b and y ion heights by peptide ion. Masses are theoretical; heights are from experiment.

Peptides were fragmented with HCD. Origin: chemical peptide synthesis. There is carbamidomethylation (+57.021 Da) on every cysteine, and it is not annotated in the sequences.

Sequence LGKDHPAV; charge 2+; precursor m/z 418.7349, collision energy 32
(118.086 7) (y1)
(171.113 10) (b2)
(189.123 12) (y2)
(276.150 6) (b5^2)
(286.176 71) (y3)
(299.208 3) (b3)
(324.677 18) (b6^2)
(333.682 5) (y6^2)
(360.195 21) (b7^2)
(362.193 30) (y7^2)
(414.235 8) (b4)
(423.235 10) (y4)
(538.262 15) (y5)
(551.294 86) (b5)
(648.346 4) (b6)
(666.357 16) (y6)
(719.383 4) (b7)
(723.378 100) (y7)

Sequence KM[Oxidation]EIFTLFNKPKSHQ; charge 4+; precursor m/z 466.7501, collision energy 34
(147.076 38) (y1)
(276.138 8) (b2)
(284.135 16) (y2)
(298.661 3) (y5^2)
(362.709 7) (y6^2)
(366.873 4) (y9^3)
(371.167 16) (y3)
(383.694 6) (b6^2)
(405.180 18) (b3)
(419.730 23) (y7^2)
(493.264 100) (y8^2)
(499.262 7) (y4)
(518.264 72) (b4)
(549.806 47) (y9^2)
(579.299 5) (y14^3)
(596.315 93) (y5)
(600.330 38) (y10^2)
(665.333 30) (b5)
(673.864 4) (y11^2)
(724.410 18) (y6)
(766.380 12) (b6)
(838.453 17) (y7)
(985.521 13) (y8)

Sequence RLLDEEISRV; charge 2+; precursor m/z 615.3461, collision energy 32
(118.086 5) (y1)
(270.192 3) (b2)
(383.277 6) (b3)
(474.303 22) (y4)
(478.756 4) (b8^2)
(498.303 100) (b4)
(556.807 40) (b9^2)
(603.346 15) (y5)
(627.346 19) (b5)
(732.389 85) (y6)
(756.389 56) (b6)
(847.416 15) (y7)
(869.473 26) (b7)
(956.505 13) (b8)
(960.500 16) (y8)
(1073.584 22) (y9)

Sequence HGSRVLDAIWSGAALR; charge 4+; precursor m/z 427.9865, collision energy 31
(175.119 24) (y1)
(195.088 4) (b2)
(215.642 2) (y4^2)
(287.669 4) (y6^2)
(288.203 14) (y2)
(325.690 4) (b6^2)
(359.240 38) (y3)
(379.205 2) (b10^3)
(383.204 60) (b7^2)
(418.722 100) (b8^2)
(430.277 29) (y4)
(475.264 39) (b9^2)
(487.299 81) (y5)
(568.304 5) (b10^2)
(574.331 76) (y6)
(611.820 1) (b11^2)
(640.331 3) (b12^2)
(760.410 8) (y7)
(765.400 21) (b7)
(836.437 59) (b8)
(949.521 19) (b9)

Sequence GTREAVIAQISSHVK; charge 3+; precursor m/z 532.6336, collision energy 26
(147.113 16) (y1)
(246.181 5) (y2)
(307.666 5) (b6^2)
(335.698 11) (y6^2)
(364.208 16) (b7^2)
(399.727 42) (y7^2)
(435.246 32) (y8^2)
(463.756 26) (b9^2)
(470.272 16) (y4)
(491.788 11) (y9^2)
(515.257 11) (b5)
(520.298 11) (b10^2)
(557.304 100) (y5)
(614.326 89) (b6)
(670.388 74) (y6)
(675.860 5) (b13^2)
(725.394 11) (b14^2)
(727.410 63) (b7)
(798.447 74) (y7)
(869.484 32) (y8)
(926.505 32) (b9)

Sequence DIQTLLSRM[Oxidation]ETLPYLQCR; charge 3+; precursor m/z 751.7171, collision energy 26
(175.119 4) (y1)
(229.118 11) (b2)
(357.177 11) (b3)
(418.708 65) (y6^2)
(458.225 10) (b4)
(463.208 4) (y3)
(475.250 4) (y7^2)
(571.309 6) (b5)
(576.292 4) (y4)
(602.306 4) (b10^2)
(652.829 17) (b11^2)
(684.393 3) (b6)
(709.371 5) (b12^2)
(785.379 22) (y12^2)
(836.408 100) (y6)
(841.921 34) (y13^2)
(898.463 11) (y14^2)
(927.526 3) (b8)
(948.987 24) (y15^2)
(949.492 32) (y7)
(1013.016 19) (y16^2)
(1050.540 3) (y8)
(1074.561 3) (b9)
(1304.651 6) (b11)
(1417.736 14) (b12)

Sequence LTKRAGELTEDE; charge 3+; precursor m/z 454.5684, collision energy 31
(148.060 100) (y1)
(215.139 21) (b2)
(263.087 37) (y2)
(378.722 14) (b7^2)
(435.264 24) (b8^2)
(485.788 31) (b9^2)
(499.335 3) (b4)
(550.309 27) (b10^2)
(570.372 2) (b5)
(607.822 68) (b11^2)
(624.807 7) (y11^2)
(627.394 4) (b6)
(756.436 32) (b7)
(869.520 20) (b8)
(970.568 5) (b9)

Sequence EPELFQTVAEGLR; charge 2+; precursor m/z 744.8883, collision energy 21
(175.119 14) (y1)
(227.103 2) (b2)
(288.203 4) (y2)
(345.224 30) (y3)
(356.145 4) (b3)
(437.243 2) (y8^2)
(469.229 8) (b4)
(474.267 24) (y4)
(510.777 5) (y9^2)
(545.304 71) (y5)
(567.319 6) (y10^2)
(616.298 10) (b5)
(631.841 6) (y11^2)
(644.373 31) (y6)
(680.367 8) (y12^2)
(845.404 2) (b7)
(873.479 100) (y8)
(944.472 3) (b8)
(1015.509 2) (b9)
(1020.547 62) (y9)
(1133.631 9) (y10)
(1144.552 2) (b10)
(1262.674 4) (y11)
(1314.658 1) (b12)

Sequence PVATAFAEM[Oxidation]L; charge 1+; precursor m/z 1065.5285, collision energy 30
(197.128 53) (b2)
(268.166 100) (b3)
(279.137 57) (y2)
(369.213 80) (b4)
(408.180 22) (y3)
(440.250 93) (b5)
(479.217 16) (y4)
(587.319 90) (b6)
(626.285 24) (y5)
(658.356 42) (b7)
(697.323 9) (y6)
(787.398 55) (b8)
(798.370 4) (y7)
(869.407 7) (y8)
(934.434 16) (b9)

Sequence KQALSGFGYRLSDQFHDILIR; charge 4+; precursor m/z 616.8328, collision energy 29
(110.071 27) (imm. H)
(175.119 45) (y1)
(288.203 18) (y2)
(383.732 36) (y6^2)
(514.371 27) (y4)
(521.296 18) (y8^2)
(629.398 45) (y5)
(646.339 18) (y16^3)
(650.987 18) (b17^3)
(675.350 45) (y17^3)
(712.370 18) (b13^2)
(713.044 27) (y18^3)
(726.376 18) (b19^3)
(736.724 100) (y19^3)
(766.457 18) (y6)
(776.399 9) (b14^2)
(779.410 64) (y20^3)
(849.934 18) (b15^2)
(866.960 9) (y14^2)
(969.005 18) (y16^2)
(1012.521 36) (y17^2)
(1069.063 18) (y18^2)

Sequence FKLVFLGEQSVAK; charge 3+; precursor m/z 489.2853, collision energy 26
(147.113 7) (y1)
(218.150 10) (y2)
(266.658 2) (y5^2)
(276.171 4) (b2)
(317.218 9) (y3)
(318.199 3) (b5^2)
(359.690 4) (y7^2)
(374.741 1) (b6^2)
(389.255 4) (b3)
(404.250 13) (y4)
(416.232 7) (y8^2)
(467.773 1) (b8^2)
(488.323 13) (b4)
(489.766 8) (y9^2)
(532.309 23) (y5)
(624.853 3) (b11^2)
(635.392 43) (b5)
(659.890 6) (y12^2)
(661.352 17) (y6)
(718.373 100) (y7)
(748.476 6) (b6)
(805.497 4) (b7)
(831.457 13) (y8)
(934.540 2) (b8)
(978.525 2) (y9)

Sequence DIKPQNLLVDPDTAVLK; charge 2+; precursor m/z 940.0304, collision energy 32
(147.113 20) (y1)
(229.118 5) (b2)
(260.197 31) (y2)
(357.213 5) (b3)
(359.265 12) (y3)
(430.302 6) (y4)
(454.266 3) (b4)
(531.350 21) (y5)
(582.325 5) (b5)
(725.383 8) (b13^2)
(743.430 100) (y7)
(761.927 26) (y14^2)
(809.452 10) (b7)
(810.436 4) (b15^2)
(825.975 24) (y15^2)
(858.457 28) (y8)
(882.517 6) (y16^2)
(922.536 4) (b8)
(957.525 28) (y9)
(1021.604 8) (b9)
(1070.609 29) (y10)
(1136.631 26) (b10)
(1183.693 8) (y11)
(1297.736 13) (y12)
(1522.848 47) (y14)